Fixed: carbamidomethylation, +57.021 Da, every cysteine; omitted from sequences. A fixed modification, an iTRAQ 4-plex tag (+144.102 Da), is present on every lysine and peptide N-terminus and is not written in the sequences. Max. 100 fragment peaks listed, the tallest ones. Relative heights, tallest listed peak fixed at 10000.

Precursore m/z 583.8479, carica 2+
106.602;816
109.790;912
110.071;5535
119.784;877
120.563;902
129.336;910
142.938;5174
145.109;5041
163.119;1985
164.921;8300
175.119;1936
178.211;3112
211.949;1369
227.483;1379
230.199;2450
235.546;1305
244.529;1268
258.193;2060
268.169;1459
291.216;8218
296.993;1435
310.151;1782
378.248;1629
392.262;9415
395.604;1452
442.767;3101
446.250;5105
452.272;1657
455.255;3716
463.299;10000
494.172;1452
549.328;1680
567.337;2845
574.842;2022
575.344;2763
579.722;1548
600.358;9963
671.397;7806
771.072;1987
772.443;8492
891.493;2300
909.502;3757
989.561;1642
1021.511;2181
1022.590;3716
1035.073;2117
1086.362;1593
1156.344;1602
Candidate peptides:
- LHTAHATK - 99%
Modifications: only the fixed ones | Formula: C46[13C]6H87N15[15N]2O13 | Theoretical neutral mass: 1165.6811 Da | Mass error: +0.1 ppm | Matched intensity: 62% | Bond coverage: 7 of 7 | Source protein: ATP-dependent (S)-NAD(P)H-hydrate dehydratase (Naxd, Q9CZ42) | Position in protein: 37-44 | Protein's organism: Mus musculus | Observed mass: 1165.681 Da | Termini: one end was not made by the enzyme | Order not shown by the fragments: none
Identified fragments: 110.071 -> imm. H | 145.109 -> cleaved tag | 230.199 -> a_1+ | 258.193 -> b_1+ | 291.216 -> y_1+ | 310.151 -> internal HTA | 392.262 -> y_2+ | 446.250 -> y_7-H2O++ | 455.255 -> y_7++ | 463.299 -> y_3+ | 549.328 -> b_4-H2O+ | 567.337 -> b_4+ | 574.842 -> parent-H2O++ | 575.344 -> parent-H2O++ isotope | 600.358 -> y_4+ | 671.397 -> y_5+ | 772.443 -> y_6+ | 891.493 -> y_7-H2O+ | 909.502 -> y_7+

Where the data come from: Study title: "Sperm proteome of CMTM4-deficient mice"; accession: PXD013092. The specimen is from Mus musculus. Conditions of this sample: material: sperm; itraq mix: Cmtm4 knockout and wild type. The digestion used trypsin. Mass spectrometer: Q Exactive.